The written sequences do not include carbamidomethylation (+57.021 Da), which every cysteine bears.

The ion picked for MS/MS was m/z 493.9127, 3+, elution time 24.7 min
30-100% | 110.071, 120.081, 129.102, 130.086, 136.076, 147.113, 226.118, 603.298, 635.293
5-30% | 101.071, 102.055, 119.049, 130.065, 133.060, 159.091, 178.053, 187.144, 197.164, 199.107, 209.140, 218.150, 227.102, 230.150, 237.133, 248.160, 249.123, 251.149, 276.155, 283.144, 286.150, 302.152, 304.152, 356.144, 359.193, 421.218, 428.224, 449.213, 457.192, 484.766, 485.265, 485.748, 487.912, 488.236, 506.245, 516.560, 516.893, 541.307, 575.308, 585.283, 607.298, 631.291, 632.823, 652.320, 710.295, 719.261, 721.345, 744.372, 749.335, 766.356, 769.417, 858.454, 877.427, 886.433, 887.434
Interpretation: REYWNKPEETK 99%
Mods: none | Monoisotopic mass: 1478.7154 Da | Error: +0.6 ppm | Share of listed intensity explained: 55% | Bonds covered: 8 of 10 | Protein: Malonate--CoA ligase ACSF3, mitochondrial (ACSF3, Q4G176) | Termini: one end was not made by the enzyme
Matched peaks:
- y1, 147.113
- y2, 248.160
- y4, 506.245
- y5, 603.298
- y5²⁺, 302.152
- b2, 286.150
- b3, 449.213
- b4, 635.293
- b5, 749.335
- b6, 877.427
- y1-H2O, 129.102
- y1-NH3, 130.086
- y2-H2O, 230.150
- y3-H2O, 359.193
- y5-H2O, 585.283
- a3, 421.218
- a4, 607.298
- a5, 721.345
- precursor-H2O³⁺, 487.912
- precursor-NH3³⁺, 488.236
- int PEE, 356.144
- int PEET, 457.192
- imm(E), 102.055
- imm(Y), 136.076
- imm(W), 159.091

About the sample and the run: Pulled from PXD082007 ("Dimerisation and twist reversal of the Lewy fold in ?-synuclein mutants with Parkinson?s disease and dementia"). Source species: Homo sapiens. The protein sample was treated with trypsin for digestion. Frag. method: HCD.